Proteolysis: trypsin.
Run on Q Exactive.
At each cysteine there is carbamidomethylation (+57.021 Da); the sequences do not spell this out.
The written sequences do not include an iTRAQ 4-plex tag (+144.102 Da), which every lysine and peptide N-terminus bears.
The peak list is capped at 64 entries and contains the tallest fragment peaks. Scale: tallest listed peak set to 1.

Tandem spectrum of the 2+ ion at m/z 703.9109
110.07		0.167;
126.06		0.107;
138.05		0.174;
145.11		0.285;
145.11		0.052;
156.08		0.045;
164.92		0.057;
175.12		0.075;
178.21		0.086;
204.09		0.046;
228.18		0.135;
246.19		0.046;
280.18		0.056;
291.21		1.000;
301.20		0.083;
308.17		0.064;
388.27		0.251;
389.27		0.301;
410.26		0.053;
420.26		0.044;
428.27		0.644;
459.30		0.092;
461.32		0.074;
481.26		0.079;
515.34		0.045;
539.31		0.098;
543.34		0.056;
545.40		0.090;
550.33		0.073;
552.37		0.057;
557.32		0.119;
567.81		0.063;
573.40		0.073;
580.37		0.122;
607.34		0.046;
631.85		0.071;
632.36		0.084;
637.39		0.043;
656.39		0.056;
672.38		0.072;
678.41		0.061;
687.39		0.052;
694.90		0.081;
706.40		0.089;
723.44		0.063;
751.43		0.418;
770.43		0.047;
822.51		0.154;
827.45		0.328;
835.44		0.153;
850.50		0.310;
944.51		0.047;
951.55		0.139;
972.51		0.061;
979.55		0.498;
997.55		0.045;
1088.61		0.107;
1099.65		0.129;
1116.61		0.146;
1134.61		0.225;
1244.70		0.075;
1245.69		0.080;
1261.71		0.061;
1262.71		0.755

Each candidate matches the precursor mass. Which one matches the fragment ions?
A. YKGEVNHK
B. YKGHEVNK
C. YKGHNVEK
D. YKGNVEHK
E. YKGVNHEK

Answer: D
Matched b and y fragment ions: 11 for A, 9 for B, 10 for C, 15 for D and 12 for E.

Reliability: 99%
Interpreted peaks: 291.21 -> y1+, 428.27 -> y2+, 557.32 -> y3+, 656.39 -> y4+, 770.43 -> y5+, 827.45 -> y6+, 1099.65 -> y7+, 550.33 -> y7++, 308.17 -> b1+, 580.37 -> b2+, 637.39 -> b3+, 751.43 -> b4+, 850.50 -> b5+, 979.55 -> b6+, 1116.61 -> b7+, 410.26 -> y2-H2O+, 539.31 -> y3-H2O+, 280.18 -> a1+, 552.37 -> a2+, 723.44 -> a4+, 822.51 -> a5+, 951.55 -> a6+, 1088.61 -> a7+, 694.90 -> precursor-H2O++, 543.34 -> internal-KGNV, 110.07 -> immonium H, 145.11 -> intact tag